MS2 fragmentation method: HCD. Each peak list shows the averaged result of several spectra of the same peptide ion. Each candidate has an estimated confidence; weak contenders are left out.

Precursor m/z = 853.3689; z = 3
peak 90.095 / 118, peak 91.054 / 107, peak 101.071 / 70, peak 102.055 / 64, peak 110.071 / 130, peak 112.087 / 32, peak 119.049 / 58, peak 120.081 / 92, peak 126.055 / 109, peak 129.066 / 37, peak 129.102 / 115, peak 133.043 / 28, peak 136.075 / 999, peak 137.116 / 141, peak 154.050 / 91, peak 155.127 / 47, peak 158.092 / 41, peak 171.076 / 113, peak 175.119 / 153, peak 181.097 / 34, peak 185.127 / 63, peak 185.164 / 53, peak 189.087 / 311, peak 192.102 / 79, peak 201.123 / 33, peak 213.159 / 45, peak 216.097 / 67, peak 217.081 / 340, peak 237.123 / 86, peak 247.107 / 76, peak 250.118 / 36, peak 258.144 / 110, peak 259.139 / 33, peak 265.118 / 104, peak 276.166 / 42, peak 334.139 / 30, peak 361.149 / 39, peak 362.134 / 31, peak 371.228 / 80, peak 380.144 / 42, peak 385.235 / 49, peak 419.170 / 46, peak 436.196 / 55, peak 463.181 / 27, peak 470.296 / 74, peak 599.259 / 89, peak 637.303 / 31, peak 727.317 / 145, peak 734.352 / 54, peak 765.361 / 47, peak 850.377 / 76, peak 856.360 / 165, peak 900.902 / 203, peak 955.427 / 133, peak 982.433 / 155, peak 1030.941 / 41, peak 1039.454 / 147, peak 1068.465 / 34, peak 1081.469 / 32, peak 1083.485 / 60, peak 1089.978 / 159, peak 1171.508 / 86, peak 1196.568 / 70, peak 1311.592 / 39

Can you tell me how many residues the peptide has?
Residues: 20.

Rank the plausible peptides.
SEYTNYTCERDLQVEQYC(+57.02)TR
Confidence in the match: 0.99

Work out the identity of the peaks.
101.071 imm Q
102.055 imm E
112.087 imm R-NH3
133.043 imm C(cam)
136.075 imm Y
158.092 y1-NH3+
175.119 y1+
189.087 a2+
216.097 internal TN
217.081 b2+
237.123 internal YT-CO
247.107 internal YT-H2O
259.139 y2-NH3+
265.118 internal YT
276.166 y2+
362.134 b3-H2O+
380.144 b3+
419.170 y3-NH3+
436.196 y3+
463.181 b4-H2O+
599.259 y4+
727.317 y5+
734.352 y11++
850.377 y13++
856.360 y6+
900.902 y14++
955.427 y7+
982.433 y15++
1030.941 y16-NH3++
1039.454 y16++
1081.469 y17-NH3++
1083.485 y8+
1089.978 y17++
1171.508 y18++
1196.568 y9+
1311.592 y10+

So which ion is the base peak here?
m/z 136.075 = imm Y; the immonium ion of tyrosine.

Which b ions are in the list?
b2 and b3.

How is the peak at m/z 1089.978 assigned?
The peak at m/z 1089.978 belongs to y17++, i.e. the last 17 residues (TNYTCERDLQVEQYCTR), charge 2+.

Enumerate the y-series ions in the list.
y1, y2, y3, y4, y5, y6, y7, y8, y9, y10, y11, y13, y14, y15, y16, y17 and y18.